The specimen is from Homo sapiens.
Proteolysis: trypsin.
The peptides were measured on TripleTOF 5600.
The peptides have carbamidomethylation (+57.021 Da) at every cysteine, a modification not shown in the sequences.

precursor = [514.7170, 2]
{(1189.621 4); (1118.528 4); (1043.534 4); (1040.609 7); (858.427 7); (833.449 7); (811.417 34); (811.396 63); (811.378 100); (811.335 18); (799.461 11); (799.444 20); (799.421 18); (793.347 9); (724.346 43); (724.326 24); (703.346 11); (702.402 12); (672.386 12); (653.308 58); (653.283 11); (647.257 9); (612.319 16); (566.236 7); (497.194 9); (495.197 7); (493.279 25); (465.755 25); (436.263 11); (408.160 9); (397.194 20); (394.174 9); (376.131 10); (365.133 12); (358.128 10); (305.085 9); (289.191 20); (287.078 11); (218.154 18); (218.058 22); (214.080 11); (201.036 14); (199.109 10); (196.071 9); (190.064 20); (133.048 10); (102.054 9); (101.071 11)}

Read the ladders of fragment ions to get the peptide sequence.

Precursor (2+) at m/z 514.7170: neutral mass 1027.419 Da.

Starting from water plus a proton (19.018), the y series reads from the C-terminus:
y2 218.154: +199.136 = a gap (could be A + K, in either order)
y3 289.191: +71.037 = A
y4 436.263: +147.072 = F
y5 493.279: +57.016 = G
y6 653.308: +160.029 = C(+57.02)
y7 724.346: +71.038 = A
y8 811.378: +87.032 = S
Going from the last y ion to the whole peptide (MH+): 217.05 = a gap (could be C(+57.02) + G, in either order)

b-ion ladder, read starting at the N-terminus, from a single proton (1.007):
b2 218.058: +217.051 = a gap (could be C(+57.02) + G, in either order)
b4 376.131: +158.073 = a gap (could be A + S, or G + T, in either order)

These steps get as far as [217.051]SACGFA[199.136], leaving the gaps open.

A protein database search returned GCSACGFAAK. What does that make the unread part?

Gap 217.051 -> GC(+57.02) (217.052)
Gap 199.136 -> AK (199.132)
Its calculated mass is 1027.422 Da, and the precursor gives 1027.419.

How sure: high
Peak annotations:
  190.06 a2
  218.06 b2
  218.15 y2
  287.08 b3-H2O
  289.19 y3
  376.13 b4
  397.19 y8-H2O^2
  436.26 y4
  493.28 y5
  653.31 y6
  724.35 y7
  811.38 y8